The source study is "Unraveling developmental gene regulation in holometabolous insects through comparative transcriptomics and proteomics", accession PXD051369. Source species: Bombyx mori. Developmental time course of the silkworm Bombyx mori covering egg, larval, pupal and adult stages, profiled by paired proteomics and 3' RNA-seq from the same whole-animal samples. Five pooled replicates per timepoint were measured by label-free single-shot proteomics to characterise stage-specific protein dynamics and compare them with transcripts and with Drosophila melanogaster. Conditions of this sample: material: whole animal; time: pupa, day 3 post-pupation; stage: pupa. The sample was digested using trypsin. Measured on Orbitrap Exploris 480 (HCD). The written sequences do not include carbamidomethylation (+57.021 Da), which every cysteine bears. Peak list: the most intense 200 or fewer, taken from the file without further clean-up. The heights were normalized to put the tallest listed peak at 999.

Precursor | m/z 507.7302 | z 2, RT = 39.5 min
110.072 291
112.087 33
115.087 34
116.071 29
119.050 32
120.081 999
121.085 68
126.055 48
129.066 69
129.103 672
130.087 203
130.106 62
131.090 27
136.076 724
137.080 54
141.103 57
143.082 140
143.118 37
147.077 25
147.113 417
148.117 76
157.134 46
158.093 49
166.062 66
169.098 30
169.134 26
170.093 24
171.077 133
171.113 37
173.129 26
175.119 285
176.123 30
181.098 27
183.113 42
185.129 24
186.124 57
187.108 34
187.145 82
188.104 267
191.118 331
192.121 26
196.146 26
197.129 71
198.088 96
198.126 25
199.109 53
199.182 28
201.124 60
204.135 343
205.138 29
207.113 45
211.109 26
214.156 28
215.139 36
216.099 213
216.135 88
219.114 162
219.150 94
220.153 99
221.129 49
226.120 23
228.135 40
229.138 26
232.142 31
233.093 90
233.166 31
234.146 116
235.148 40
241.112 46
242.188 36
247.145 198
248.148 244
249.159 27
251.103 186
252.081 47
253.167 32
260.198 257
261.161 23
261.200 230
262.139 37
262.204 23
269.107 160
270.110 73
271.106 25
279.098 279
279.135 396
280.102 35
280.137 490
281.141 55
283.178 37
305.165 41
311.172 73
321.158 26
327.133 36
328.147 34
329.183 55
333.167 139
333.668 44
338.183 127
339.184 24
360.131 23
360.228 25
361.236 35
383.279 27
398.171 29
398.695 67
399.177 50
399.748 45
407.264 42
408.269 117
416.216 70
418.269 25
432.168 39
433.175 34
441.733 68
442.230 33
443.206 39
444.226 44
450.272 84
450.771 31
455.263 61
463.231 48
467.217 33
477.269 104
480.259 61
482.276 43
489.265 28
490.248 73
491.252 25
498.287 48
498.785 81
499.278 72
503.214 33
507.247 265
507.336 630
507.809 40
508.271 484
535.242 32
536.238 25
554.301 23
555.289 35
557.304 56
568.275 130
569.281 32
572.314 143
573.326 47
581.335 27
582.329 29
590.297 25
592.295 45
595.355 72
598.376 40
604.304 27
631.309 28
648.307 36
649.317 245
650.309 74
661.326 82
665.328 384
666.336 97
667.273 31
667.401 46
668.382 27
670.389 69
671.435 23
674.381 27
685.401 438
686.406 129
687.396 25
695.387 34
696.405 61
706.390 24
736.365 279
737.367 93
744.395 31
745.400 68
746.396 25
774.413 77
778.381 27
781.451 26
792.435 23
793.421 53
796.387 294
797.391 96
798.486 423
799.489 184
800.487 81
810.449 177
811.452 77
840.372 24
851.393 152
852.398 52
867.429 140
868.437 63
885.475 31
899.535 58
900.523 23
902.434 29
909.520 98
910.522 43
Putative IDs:
* YDAPTEYR: 99%
Modifications: none
Molecular formula: C45H63N11O16
Precursor mass error: +0.4 ppm
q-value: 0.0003
Species: Bombyx mori
Order not fixed by the main ion series: T5-E6
Ion assignments: imm R-NH3 = 112.087, imm Y = 136.076, imm Y isotope = 137.080, y1-NH3 = 158.093, y1 = 175.119, y1 isotope = 176.123, a2 = 251.103, b2 = 279.098, b2 isotope = 280.102, y2-NH3 = 321.158, y5 2+ = 333.167, y5 2+ isotope = 333.668, y2 = 338.183, y2 isotope = 339.184, y4 = 568.275, y4 isotope = 569.281, y5-NH3 = 648.307, y5 = 665.328, y5 isotope = 666.336, y6 = 736.365, y6 isotope = 737.367, y7 = 851.393, y7 isotope = 852.398